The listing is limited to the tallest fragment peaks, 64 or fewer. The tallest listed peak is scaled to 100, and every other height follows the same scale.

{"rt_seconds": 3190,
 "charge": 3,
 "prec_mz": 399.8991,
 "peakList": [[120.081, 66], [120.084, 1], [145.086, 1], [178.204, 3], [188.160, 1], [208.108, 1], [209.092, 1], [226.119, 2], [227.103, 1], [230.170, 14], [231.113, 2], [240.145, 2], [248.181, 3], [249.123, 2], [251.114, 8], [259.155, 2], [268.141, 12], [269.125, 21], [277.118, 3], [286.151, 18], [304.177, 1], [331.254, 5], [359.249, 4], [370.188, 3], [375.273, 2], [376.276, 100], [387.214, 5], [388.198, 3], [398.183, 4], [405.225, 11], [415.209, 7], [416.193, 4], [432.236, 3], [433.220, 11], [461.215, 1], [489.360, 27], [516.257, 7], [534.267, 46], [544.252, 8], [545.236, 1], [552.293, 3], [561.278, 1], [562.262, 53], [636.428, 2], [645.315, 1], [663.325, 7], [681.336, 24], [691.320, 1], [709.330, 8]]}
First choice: ERFEFLK[TMT6plex]
How sure: 0.99
Could also be: none in contention
PTMs: a TMT 6/10/11-plex tag on K7 | Formula: C54[13C]4H89N12[15N]O14 | Bond coverage: 5 of 6 | Organism: Mus musculus | Observed mass: 1196.675 Da | Order not fixed by the main ion series: E1-R2
Fragment matches:
* 120.081 = Imm-F
* 208.108 = b3-H2O++
* 230.170 = intact tag
* 249.123 = internal FE-CO
* 268.141 = b2-H2O
* 269.125 = b2-NH3
* 277.118 = internal FE
* 286.151 = b2
* 304.177 = internal RF
* 359.249 = y1-NH3
* 376.276 = y1
* 405.225 = a3
* 415.209 = b3-H2O
* 416.193 = b3-NH3
* 433.220 = b3
* 489.360 = y2
* 534.267 = a4
* 544.252 = b4-H2O
* 545.236 = b4-NH3
* 562.262 = b4
* 636.428 = y3
* 681.336 = a5
* 691.320 = b5-H2O
* 709.330 = b5

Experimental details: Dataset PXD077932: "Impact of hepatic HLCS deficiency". The sample was sourced from Mus musculus. Conditions of this sample: run type: fraction series; material: liver; genotype: Hlcs floxed; time: 24 h fasted; tmt mix: eGFP-injected control and iCre-injected Hlcs liver knockout; fraction: 14. Protease used: trypsin. Acquisition: HCD on Orbitrap Fusion Lumos.